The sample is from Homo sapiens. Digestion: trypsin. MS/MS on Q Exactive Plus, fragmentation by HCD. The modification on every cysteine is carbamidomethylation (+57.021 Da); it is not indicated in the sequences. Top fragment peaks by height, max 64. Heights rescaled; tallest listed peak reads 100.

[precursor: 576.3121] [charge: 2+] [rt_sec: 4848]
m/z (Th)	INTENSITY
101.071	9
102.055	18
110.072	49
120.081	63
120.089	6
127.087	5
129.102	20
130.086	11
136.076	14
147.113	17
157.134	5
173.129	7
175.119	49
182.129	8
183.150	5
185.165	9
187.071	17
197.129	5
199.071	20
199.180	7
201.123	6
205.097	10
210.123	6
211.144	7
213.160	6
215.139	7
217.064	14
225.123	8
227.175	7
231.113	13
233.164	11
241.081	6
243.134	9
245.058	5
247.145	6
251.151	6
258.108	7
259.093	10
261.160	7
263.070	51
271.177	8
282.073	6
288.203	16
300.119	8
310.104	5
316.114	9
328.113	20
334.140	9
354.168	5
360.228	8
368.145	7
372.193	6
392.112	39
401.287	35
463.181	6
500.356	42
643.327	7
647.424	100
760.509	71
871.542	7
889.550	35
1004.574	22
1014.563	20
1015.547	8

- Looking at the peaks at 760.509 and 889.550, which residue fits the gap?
  Gap: 129.041 | Match: glutamate (E) | Residue mass: 129.043

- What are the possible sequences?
  M[Oxidation]DELFVLIR
Est. probability: 0.99

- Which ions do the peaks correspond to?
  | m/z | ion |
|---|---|
| 102.055 | immonium E |
| 120.081 | immonium F |
| 175.119 | y1 |
| 185.165 | VL-CO internal |
| 199.071 | b2-CH4SO |
| 199.180 | LI-CO internal |
| 213.160 | VL internal |
| 215.139 | EL-CO internal |
| 225.123 | EL-H2O internal |
| 227.175 | LI internal |
| 233.164 | LF-CO internal |
| 243.134 | EL internal |
| 245.058 | b2-H2O |
| 247.145 | FV internal |
| 261.160 | LF internal |
| 263.070 | b2 |
| 271.177 | y2-NH3 |
| 288.203 | y2 |
| 328.113 | b3-CH4SO |
| 360.228 | LFV internal |
| 392.112 | b3 |
| 401.287 | y3 |
| 500.356 | y4 |
| 647.424 | y5 |
| 760.509 | y6 |
| 871.542 | y7-H2O |
| 889.550 | y7 |
| 1004.574 | y8 |

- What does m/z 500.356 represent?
  The signal at m/z 500.356 is annotated y4: the last 4 residues (VLIR), charge 1+.

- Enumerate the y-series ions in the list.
  y1, y2, y3, y4, y5, y6, y7 and y8.

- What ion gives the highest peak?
  m/z 647.424 is assigned as y5, that is, the last 5 residues (FVLIR), charge 1+.

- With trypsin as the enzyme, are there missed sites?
  It has none.